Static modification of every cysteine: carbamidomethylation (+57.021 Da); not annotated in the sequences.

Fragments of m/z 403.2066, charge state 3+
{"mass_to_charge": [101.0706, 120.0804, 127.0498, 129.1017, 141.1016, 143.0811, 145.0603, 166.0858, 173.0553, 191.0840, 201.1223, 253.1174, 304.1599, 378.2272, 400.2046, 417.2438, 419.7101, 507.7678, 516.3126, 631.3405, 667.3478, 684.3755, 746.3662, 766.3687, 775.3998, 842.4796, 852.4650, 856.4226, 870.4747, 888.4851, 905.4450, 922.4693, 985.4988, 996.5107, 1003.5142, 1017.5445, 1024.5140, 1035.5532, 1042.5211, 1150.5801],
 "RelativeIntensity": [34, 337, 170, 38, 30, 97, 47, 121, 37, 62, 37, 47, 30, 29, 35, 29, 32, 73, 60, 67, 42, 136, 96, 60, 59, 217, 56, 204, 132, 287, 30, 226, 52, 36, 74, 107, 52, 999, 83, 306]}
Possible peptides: {"GDLREERVSF": 0.99}
Chemical formula: C51H82N16O18; Theoretical neutral mass: 1206.5993 Da; Intensity explained: 58%; Bonds covered: 7 of 9; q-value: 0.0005; Observed mass: 1206.598 Da; Stretches of unproven order: E5-R7
Identified fragments: y8 1035.55 | immonium F 120.08 | y9 1150.58 | y7 922.47 | b7 856.42 | y1 166.09 | y8-H2O 1017.54 | b9 1042.52 | y6 766.37 | b9-H2O 1024.51 | a2 145.06 | y2 253.12 | b2 173.06 | b7-H2O++ 419.71 | y7-NH3 905.45

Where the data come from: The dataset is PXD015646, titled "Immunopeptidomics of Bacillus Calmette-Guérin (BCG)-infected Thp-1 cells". Sample details: organism: Homo sapiens infected with Mycobacterium bovis BCG; strain: THP-1; material: macrophage-like cells (PMA-differentiated); treatment: infection with BCG-GFP; extract: HLA class I-bound peptides (W6/32 immunoprecipitation); fraction: pooled odd HPLC fractions. No protease was used to prepare these peptides. What were the spectra measured on? Orbitrap Fusion Lumos.